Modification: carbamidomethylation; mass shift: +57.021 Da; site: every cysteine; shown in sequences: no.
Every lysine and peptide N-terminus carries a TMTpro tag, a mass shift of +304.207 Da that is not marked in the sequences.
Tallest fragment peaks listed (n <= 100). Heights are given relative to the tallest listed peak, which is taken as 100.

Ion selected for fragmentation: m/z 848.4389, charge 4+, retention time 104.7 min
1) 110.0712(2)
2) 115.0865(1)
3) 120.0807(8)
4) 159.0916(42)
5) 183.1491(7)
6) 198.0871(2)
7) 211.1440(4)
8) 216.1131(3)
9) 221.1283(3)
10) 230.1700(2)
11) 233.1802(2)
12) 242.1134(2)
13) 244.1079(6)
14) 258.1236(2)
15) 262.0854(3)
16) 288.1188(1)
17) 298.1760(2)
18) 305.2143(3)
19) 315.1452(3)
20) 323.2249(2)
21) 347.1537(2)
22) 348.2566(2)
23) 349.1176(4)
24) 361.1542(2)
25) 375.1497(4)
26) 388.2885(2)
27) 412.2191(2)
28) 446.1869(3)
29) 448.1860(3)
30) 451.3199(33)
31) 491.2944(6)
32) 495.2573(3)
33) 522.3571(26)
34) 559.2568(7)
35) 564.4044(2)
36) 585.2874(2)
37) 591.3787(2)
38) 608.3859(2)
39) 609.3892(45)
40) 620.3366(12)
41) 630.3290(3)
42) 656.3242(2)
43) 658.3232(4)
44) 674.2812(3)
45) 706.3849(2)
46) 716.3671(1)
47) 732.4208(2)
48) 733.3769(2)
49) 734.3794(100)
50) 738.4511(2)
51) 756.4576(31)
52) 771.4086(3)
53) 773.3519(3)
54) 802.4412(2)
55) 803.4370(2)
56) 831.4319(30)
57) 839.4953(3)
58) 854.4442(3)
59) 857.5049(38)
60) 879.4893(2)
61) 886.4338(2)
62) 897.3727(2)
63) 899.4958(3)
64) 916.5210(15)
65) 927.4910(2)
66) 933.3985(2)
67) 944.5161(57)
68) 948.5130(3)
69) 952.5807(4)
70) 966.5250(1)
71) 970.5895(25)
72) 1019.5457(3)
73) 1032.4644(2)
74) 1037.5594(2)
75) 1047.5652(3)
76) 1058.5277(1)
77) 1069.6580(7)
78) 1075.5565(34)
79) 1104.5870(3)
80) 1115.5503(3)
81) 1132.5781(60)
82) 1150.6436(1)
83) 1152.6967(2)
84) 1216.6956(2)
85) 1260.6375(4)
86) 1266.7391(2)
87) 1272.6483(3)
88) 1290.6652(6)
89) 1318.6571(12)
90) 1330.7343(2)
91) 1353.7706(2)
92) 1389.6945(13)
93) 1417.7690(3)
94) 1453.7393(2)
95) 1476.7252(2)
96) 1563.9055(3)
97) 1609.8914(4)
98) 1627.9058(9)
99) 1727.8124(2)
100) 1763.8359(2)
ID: WENPLMGWASTADPLSNM(+15.99)VLTFSAK
Assignment confidence: 0.99
Molecular formula: C141[13C]14H238N32[15N]4O44S2
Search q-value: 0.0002
From protein: NADH dehydrogenase [ubiquinone] iron-sulfur protein 4, mitochondrial (Ndufs4, Q5XIF3)
Neutral mass: 3389.726 Da
Residues whose order the peaks leave open: T11-D13, P14-L15
Peaks accounted for: 734.3794 (b3+); 1132.5781 (b7+); 944.5161 (b5+); 609.3892 (y3+); 159.0916 (immonium W); 857.5049 (y5+); 1075.5565 (b6+); 451.3199 (y1+); 756.4576 (y4+); 831.4319 (b4+); 522.3571 (y2+); 970.5895 (y6+); 916.5210 (a5+); 1389.6945 (b9+); 620.3366 (b2+); 1318.6571 (b8+); 1627.9058 (y12+); 120.0807 (immonium F); 1069.6580 (y7+); 559.2568 (int PLSNM(+15.99)); 183.1491 (int PL-CO); 491.2944 (b1+); 1290.6652 (a8+); 244.1079 (int GW); 375.1497 (int MGW); 952.5807 (y6-H2O+); 1609.8914 (y12-H2O+); 349.1176 (int SNM(+15.99)); 658.3232 (int PLSNM(+15.99)V); 211.1440 (int PL); 1047.5652 (a6+); 1563.9055 (y12-CH4SO+); 1115.5503 (b7-NH3+); 839.4953 (y5-H2O+); 216.1131 (int GW-CO); 305.2143 (whole tag); 446.1869 (int MGWA); 262.0854 (int NM(+15.99)); 315.1452 (int GWA); 1417.7690 (y10+); 1104.5870 (a7+); 448.1860 (int SNM(+15.99)V); 927.4910 (b5-NH3+); 298.1760 (int PLS); 412.2191 (int PLSN); 1353.7706 (y10-CH4SO+); 1330.7343 (y9+); 803.4370 (a4+); 1216.6956 (y8+); 591.3787 (y3-H2O+); 1763.8359 (b13+); 1152.6967 (y8-CH4SO+); 361.1542 (int NM(+15.99)V); 656.3242 (int PLMGWA); 1266.7391 (y9-CH4SO+); 706.3849 (a3+); 738.4511 (y4-H2O+); 585.2874 (int PLMGW); 1476.7252 (b10+); 258.1236 (int WA); 716.3671 (b3-H2O+); 288.1188 (int TAD); 1058.5277 (b6-NH3+)

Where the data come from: Sample from Rattus norvegicus. Experimental condition: material: hippocampus; time: aged (70 weeks old at start); tmt mix: ethanol gavage and water gavage rats; fraction: 16. The proteins were cleaved with trypsin. The instrument used was Q Exactive HF.